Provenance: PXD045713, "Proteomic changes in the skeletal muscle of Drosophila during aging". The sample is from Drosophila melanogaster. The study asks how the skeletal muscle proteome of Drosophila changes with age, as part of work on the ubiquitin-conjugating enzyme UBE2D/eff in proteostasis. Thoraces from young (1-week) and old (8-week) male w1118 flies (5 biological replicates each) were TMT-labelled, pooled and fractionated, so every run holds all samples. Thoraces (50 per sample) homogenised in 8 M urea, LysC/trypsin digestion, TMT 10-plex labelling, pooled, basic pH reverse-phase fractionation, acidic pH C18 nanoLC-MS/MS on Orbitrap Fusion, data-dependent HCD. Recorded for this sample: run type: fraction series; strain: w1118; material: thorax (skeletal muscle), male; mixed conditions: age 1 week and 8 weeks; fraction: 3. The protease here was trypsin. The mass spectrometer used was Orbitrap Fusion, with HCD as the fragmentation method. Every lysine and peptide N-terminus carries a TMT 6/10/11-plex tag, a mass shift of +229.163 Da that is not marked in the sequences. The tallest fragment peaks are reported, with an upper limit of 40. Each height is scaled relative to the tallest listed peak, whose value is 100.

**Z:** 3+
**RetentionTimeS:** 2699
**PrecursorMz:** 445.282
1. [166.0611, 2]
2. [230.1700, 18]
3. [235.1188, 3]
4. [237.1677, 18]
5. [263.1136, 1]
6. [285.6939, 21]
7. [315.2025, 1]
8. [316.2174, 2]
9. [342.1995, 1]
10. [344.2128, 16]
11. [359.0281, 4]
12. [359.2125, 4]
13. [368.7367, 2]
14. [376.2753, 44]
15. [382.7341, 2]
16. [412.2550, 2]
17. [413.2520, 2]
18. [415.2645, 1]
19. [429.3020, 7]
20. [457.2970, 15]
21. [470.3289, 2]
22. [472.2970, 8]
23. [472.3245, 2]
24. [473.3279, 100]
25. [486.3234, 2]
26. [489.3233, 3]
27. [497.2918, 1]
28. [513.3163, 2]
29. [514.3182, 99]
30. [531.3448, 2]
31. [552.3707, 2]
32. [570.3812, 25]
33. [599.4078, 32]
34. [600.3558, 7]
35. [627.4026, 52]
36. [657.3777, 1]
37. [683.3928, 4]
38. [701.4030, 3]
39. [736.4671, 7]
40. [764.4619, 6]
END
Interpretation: NLGIHPPK (0.99)
PTMs: only the fixed ones
Formula: C56[13C]8H106N14[15N]2O14
Bond coverage: 7 of 7
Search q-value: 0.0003
Neutral mass: 1332.824 Da
Residues the ladder does not order: none
Marked peaks: 376.2753 = y1 | 473.3279 = y2 | 237.1677 = y2(2+) | 570.3812 = y3 | 285.6939 = y3(2+) | 344.2128 = b1 | 457.2970 = b2 | 514.3182 = b3 | 627.4026 = b4 | 764.4619 = b5 | 382.7341 = b5(2+) | 552.3707 = y3-H2O | 497.2918 = b3-NH3 | 316.2174 = a1 | 429.3020 = a2 | 486.3234 = a3 | 599.4078 = a4 | 736.4671 = a5 | 235.1188 = internal-HP | 230.1700 = intact tag